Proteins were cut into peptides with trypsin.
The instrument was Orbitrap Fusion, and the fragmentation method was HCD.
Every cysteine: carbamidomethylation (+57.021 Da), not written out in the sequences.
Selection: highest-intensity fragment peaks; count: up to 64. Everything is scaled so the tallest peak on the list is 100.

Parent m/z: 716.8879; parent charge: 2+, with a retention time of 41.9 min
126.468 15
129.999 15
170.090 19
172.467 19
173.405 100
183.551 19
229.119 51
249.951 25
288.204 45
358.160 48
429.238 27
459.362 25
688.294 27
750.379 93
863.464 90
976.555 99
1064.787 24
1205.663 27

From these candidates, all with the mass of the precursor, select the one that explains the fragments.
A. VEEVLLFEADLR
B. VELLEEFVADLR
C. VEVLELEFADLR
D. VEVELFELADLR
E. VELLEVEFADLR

Result: A, VEEVLLFEADLR. Matches (b and y ions) = 6 for A, 2 for B, 4 for C, 4 for D and 3 for E.

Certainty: firm, 99%
Fragment matches: 288.20 -> y2; 750.38 -> y6; 863.46 -> y7; 976.56 -> y8; 229.12 -> b2; 358.16 -> b3